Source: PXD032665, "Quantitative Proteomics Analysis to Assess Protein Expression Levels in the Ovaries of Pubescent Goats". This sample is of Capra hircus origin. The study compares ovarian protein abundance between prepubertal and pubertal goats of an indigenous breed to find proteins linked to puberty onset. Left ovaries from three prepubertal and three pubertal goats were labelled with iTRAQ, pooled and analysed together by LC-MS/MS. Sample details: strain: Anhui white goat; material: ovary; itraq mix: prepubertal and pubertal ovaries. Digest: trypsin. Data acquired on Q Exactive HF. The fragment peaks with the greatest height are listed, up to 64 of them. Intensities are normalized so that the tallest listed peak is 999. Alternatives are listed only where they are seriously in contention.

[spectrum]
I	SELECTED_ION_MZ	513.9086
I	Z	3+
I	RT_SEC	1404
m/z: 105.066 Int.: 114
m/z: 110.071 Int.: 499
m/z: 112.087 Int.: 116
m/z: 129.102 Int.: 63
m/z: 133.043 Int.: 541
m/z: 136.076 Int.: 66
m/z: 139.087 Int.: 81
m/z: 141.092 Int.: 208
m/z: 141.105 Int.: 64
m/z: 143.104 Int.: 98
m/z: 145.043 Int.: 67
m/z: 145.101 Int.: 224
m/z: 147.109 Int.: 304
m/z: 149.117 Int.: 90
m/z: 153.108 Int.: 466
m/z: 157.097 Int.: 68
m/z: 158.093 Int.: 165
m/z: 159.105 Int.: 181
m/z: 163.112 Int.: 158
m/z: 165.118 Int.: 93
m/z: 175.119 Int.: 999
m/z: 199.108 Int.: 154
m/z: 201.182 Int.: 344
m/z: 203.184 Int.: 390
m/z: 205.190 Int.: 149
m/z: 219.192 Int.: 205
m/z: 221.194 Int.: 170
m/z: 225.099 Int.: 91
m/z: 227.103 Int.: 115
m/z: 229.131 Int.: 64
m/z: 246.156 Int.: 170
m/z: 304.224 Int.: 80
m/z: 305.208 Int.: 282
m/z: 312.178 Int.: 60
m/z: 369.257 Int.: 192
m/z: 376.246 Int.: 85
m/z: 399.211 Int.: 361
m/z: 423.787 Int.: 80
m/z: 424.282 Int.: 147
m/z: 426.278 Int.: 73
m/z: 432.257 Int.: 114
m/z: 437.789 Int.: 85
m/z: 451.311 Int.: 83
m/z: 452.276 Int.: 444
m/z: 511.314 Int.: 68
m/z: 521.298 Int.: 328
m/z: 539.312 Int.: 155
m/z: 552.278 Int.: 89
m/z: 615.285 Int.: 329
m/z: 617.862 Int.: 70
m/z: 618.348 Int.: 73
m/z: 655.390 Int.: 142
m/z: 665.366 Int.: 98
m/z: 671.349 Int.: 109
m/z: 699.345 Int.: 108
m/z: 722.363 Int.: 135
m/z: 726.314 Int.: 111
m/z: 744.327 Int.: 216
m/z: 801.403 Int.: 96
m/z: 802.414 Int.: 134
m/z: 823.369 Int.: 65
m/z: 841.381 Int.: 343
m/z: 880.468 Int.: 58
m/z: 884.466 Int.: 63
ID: [iTRAQ8plex]-FSC[Carbamidomethyl]PETDSHR [99%]
Modified residues: an iTRAQ 8-plex tag on the N-terminus and carbamidomethylation on C3
Theoretical neutral mass: 1538.7090 Da
Precursor error: -3.3 ppm
Intensity explained: 41%
Cleavages seen: 7 of 9
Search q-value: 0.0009
Measured neutral mass: 1538.704 Da
Stretches of unproven order: F1-S2, T6-D7
Marked peaks: immonium H at 110.07; immonium R-NH3 at 112.09; immonium C(cam) at 133.04; y1-NH3 at 158.09; y1 at 175.12; y2 at 312.18; y3 at 399.21; a1 at 424.28; a2 at 511.31; b2-H2O at 521.30; b2 at 539.31; y5 at 615.29; a3 at 671.35; b3 at 699.35; y6-H2O at 726.31; y6 at 744.33; y7-H2O at 823.37; y7 at 841.38